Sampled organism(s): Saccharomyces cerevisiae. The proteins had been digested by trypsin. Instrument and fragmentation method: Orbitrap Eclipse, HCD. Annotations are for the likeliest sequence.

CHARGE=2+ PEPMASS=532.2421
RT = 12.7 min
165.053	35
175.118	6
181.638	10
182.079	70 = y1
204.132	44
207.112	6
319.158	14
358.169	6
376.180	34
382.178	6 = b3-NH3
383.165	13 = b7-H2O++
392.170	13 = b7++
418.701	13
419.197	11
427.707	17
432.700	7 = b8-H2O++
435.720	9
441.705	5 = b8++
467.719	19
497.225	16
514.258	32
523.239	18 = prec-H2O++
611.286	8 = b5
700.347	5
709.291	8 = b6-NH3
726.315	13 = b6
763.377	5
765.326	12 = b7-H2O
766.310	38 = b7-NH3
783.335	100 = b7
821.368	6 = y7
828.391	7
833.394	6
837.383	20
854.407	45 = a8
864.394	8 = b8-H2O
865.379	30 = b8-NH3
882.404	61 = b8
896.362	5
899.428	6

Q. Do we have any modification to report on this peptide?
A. No.

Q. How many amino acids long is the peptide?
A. 9 residues long.

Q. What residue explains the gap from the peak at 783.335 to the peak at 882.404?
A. The observed gap, 99.069, agrees with the residue mass of valine (V), 99.068.

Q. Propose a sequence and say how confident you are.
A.
1. QNRPDDGVY: 0.99

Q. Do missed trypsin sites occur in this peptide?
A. No, none.

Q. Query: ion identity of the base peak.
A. For m/z 783.335, the assignment is b7: the first 7 residues (QNRPDDG), charge 1+.